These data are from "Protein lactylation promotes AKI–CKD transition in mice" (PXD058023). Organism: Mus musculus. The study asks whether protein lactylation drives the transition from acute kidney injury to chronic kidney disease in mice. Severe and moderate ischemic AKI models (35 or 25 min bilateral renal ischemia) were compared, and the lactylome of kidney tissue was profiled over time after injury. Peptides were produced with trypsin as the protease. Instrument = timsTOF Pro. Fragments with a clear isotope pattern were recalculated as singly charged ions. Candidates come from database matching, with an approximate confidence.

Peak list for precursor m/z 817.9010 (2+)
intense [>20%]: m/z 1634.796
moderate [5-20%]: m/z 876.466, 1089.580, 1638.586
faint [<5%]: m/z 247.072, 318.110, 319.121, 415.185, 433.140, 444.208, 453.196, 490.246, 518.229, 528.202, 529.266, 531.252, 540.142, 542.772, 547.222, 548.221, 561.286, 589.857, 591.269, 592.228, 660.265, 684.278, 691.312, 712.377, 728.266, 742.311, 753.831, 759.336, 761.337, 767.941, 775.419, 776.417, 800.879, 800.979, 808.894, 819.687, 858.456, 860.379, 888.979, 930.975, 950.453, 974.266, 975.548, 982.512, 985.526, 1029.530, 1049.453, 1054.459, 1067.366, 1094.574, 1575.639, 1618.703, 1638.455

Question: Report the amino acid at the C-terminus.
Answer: Lysine (K)

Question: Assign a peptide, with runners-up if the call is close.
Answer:
1. MDADINVTK[+86.0368]ADVEK [probable, 90%]

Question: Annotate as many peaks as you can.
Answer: y4 = 490.25, y5 = 561.29, y6 = 775.42, y7 = 876.47, y8 = 975.55, y9 = 1089.58, b2 = 247.07, b3 = 318.11, b4 = 433.14, b6 = 660.27, b7 = 759.34, b8 = 860.38, y7-H2O = 858.46, b5-H2O = 528.20, b7-NH3 = 742.31, precursor-H2O++ = 808.89, precursor = 1634.80, int. DADI = 415.19

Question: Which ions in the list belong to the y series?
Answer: y4, y5, y6, y7, y8 and y9.

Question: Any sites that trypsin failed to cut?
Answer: It has none.